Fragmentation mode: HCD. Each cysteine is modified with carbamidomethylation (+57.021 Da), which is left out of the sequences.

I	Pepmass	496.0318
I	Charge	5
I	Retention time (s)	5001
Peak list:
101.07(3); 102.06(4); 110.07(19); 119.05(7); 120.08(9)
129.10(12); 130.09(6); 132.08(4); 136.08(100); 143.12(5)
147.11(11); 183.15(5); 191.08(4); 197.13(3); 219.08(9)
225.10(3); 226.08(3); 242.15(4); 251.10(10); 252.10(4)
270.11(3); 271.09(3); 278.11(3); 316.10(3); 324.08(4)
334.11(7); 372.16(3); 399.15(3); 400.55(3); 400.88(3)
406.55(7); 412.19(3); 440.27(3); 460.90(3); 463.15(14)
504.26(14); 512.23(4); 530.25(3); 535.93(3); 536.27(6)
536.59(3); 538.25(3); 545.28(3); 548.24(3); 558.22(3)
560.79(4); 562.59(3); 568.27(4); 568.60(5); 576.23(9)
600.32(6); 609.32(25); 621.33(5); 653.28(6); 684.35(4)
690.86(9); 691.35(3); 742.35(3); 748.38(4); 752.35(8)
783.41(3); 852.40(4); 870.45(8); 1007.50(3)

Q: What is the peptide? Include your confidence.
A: M(ox)ADELYNQDYPIHSVEDRHK
Match confidence: very strong, 99%

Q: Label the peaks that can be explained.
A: 101.07 [Imm-Q]; 102.06 [Imm-E]; 110.07 [Imm-H]; 129.10 [y1-H2O]; 130.09 [y1-NH3]; 136.08 [Imm-Y]; 147.11 [y1]; 191.08 [a2]; 219.08 [b2]; 225.10 [HS internal]; 270.11 [b3-CH4SO]; 278.11 [YN internal]; 316.10 [b3-H2O]; 334.11 [b3]; 399.15 [b4-CH4SO]; 406.55 [y10+++]; 440.27 [y3]; 460.90 [y11+++]; 463.15 [b4]; 504.26 [y8++]; 512.23 [b5-CH4SO]; 548.24 [a5]; 558.22 [b5-H2O]; 560.79 [y9++]; 576.23 [b5]; 600.32 [y10-H2O++]; 609.32 [y10++]; 684.35 [y5]; 690.86 [y11++]; 748.38 [y12++]; 783.41 [y6]; 870.45 [y7]; 1007.50 [y8]

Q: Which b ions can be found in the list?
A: b2, b3, b4 and b5.

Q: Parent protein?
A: Glycine amidinotransferase, mitochondrial (GATM, P50440), residues 218 to 237.